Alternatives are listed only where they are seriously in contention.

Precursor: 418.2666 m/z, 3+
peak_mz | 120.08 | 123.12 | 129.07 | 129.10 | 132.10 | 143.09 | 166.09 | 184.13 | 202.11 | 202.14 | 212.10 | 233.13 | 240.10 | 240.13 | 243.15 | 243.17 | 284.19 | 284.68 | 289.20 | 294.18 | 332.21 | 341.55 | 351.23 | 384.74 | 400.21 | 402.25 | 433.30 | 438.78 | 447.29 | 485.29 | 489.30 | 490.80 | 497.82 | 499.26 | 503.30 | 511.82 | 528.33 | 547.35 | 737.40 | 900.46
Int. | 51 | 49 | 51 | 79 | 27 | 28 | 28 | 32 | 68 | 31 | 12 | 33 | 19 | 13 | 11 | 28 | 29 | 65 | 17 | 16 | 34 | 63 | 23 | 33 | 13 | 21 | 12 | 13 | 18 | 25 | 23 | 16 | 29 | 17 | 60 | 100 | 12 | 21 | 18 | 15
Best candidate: RPRRTILEVL
Probability correct: 90%
Could also be: -
PTMs: none
Molecular formula: C55H101N19O14
Mass error: +0.3 ppm
Intensity explained: 17%
Cleavages seen: 3 of 9
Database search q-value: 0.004
Protein's organism: Homo sapiens
Observed mass: 1251.778 Da
Order not shown by the fragments: R1-L7
Peaks accounted for: 132.10: y1; 447.29: b7^2; 511.82: b8^2; 438.78: b7-17^2; 503.30: b8-17^2

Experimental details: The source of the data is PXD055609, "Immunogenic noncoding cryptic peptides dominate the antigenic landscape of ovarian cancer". Sampled organism(s): Homo sapiens. Sample details: clinical group: metastatic ovarian cancer; extract: HLA class I immunopeptidome. Protease treatment was omitted before the peptides were measured. Tandem mass spectra were obtained on Orbitrap Eclipse by means of HCD fragmentation.